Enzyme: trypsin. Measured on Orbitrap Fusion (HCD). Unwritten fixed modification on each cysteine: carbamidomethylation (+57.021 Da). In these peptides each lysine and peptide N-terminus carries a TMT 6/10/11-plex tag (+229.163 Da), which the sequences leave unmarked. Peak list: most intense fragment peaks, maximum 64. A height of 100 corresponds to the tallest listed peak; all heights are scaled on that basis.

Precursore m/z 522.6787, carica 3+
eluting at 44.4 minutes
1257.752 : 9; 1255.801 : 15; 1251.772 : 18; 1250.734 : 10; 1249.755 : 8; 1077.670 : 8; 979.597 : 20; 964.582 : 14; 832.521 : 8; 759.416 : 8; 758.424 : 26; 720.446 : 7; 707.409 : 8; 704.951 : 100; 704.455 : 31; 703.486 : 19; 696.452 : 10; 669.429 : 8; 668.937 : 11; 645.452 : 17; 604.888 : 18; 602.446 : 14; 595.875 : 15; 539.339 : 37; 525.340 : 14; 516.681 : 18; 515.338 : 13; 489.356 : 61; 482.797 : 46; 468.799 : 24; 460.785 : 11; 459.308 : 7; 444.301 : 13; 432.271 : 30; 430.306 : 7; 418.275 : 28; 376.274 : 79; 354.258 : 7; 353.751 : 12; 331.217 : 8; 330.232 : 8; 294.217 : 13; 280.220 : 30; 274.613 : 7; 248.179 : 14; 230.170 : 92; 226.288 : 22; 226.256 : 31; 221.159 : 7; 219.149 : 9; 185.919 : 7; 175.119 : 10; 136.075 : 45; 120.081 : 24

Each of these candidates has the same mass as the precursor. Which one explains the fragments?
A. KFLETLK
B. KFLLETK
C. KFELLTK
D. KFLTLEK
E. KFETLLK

KFETLLK (E). The b and y ion matches total 8 for A, 5 for B, 7 for C, 5 for D and 13 for E.

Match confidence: confident
Fragment ions: 376.27 y1+, 489.36 y2+, 602.45 y3+, 703.49 y4+, 832.52 y5+, 979.60 y6+, 294.22 b1++, 432.27 b3++, 964.58 b4+, 482.80 b4++, 1077.67 b5+, 539.34 b5++, 595.88 b6++, 516.68 precursor-H2O+++, 120.08 imm F, 230.17 cleaved tag